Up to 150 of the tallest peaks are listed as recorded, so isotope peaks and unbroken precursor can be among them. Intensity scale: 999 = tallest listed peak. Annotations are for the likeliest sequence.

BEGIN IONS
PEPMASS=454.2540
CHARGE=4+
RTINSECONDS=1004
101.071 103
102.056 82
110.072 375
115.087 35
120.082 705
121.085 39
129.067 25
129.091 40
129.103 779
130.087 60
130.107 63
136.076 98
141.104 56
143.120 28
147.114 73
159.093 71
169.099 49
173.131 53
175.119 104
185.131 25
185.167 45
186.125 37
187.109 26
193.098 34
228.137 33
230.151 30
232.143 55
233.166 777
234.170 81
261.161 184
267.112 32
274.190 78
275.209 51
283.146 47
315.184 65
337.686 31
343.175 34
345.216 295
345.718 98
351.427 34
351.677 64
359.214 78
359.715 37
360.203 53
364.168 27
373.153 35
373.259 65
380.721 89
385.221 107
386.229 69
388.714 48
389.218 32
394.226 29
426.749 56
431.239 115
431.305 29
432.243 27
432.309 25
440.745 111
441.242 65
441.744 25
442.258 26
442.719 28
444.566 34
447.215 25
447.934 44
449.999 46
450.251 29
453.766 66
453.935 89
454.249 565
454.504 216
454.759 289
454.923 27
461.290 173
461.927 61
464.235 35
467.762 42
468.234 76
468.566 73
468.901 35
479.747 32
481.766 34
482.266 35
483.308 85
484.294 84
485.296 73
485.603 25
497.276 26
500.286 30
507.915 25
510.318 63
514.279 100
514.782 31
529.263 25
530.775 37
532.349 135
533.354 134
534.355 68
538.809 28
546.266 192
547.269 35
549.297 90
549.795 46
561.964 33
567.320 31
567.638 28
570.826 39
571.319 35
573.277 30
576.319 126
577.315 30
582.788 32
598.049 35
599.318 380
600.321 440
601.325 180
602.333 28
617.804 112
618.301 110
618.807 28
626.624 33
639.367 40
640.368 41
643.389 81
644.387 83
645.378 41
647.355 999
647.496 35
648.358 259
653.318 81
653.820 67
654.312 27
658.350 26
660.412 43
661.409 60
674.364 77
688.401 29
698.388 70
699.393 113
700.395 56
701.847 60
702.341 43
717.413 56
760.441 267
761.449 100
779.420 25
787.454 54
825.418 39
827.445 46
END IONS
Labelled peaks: 101.07 [imm Q]; 110.07 [imm H]; 120.08 [imm F]; 121.09 [imm F 13C]; 136.08 [imm Y]; 175.12 [y1]; 185.17 [a2]; 232.14 [y2]; 337.69 [y6^2]; 343.18 [y3-17]; 359.21 [b6^2]; 359.72 [b6^2 13C]; 360.20 [y3]; 385.22 [y7-18^2]; 394.23 [y7^2]; 431.24 [y4]; 432.24 [y4 13C]; 440.75 [b7^2]; 444.57 [y11^3]; 450.00 [precursor-17^4]; 450.25 [precursor-17^4 13C]; 461.93 [b11^3]; 467.76 [y8^2]; 483.31 [b4]; 485.60 [b12^3]; 514.28 [b8^2]; 514.78 [b8^2 13C]; 546.27 [y5]; 547.27 [y5 13C]; 549.30 [y9^2]; 549.80 [y9^2 13C]; 567.64 [y14^3]; 570.83 [b9^2]; 674.36 [y6]; 717.41 [b6]; 787.45 [y7]
Putative peptide: LVRNPHYFLKDAQGR, probability 0.99
Mods: none; Formula: C82H128N26O21; Calculated mass: 1812.9747 Da; Error: +6.7 ppm; Matched intensity: 23%; Bonds covered: 11 of 14; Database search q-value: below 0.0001; Protein's organism: Acididesulfobacillus acetoxydans; Observed mass: 1812.987 Da; Order taken from the database: V2-N4, P5-H6
Another precursor seems to contribute: RIDVDVQTGKVK (3+), giving 147.11 [y1]; 484.29 [b4]; 532.35 [y5]; 599.32 [b5]; 660.41 [y6]; 698.39 [b6]

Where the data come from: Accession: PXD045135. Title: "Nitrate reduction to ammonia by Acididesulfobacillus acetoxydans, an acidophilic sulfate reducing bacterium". Taxon: Acididesulfobacillus acetoxydans. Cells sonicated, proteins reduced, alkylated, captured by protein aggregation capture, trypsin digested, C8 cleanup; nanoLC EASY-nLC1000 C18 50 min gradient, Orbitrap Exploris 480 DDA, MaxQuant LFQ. Sample conditions: strain: DSM 29876; material: cells; medium: anoxic basal medium with glycerol and yeast extract; time: mid-exponential phase; treatment: sulfate as electron acceptor (20 mM sulfate). Digestion was done with trypsin. MS instrument: Orbitrap Exploris 480 | fragmentation: HCD.